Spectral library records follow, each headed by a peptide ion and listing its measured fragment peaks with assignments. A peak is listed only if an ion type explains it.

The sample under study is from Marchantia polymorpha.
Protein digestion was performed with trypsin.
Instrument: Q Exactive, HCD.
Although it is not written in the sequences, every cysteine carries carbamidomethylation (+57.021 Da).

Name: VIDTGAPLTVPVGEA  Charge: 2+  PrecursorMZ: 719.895
[102.06,4] "E immonium"
[185.17,14] "a2+"
[201.09,16] "y2-H2O+"
[213.16,8] "b2+"
[219.10,4] "y2+"
[230.11,5] "internal TGA"
[254.15,20] "internal PVG"
[256.09,2] "internal DTG-H2O"
[258.11,4] "y3-H2O+"
[274.10,3] "internal DTG"
[276.12,11] "y3+"
[286.14,4] "internal VGE"
[294.18,21] "internal PLT-H2O"
[296.20,3] "internal VPV"
[312.19,9] "internal PLT"
[328.19,5] "b3+"
[345.14,15] "internal DTGA"
[375.19,5] "y4+"
[383.19,37] "internal PVGE"
[411.26,9] "internal PLTV"
[454.23,4] "y5-H2O+"
[472.24,100] "y5+"
[529.30,3] "a6+"
[557.29,15] "b6+"
[571.31,8] "y6+"
[767.43,2] "b8+"
[850.47,6] "b9-H2O+"
[868.48,3] "b9+"
[882.49,7] "y9+"
[949.54,6] "b10-H2O+"
[967.55,3] "b10+"
Confidence: confident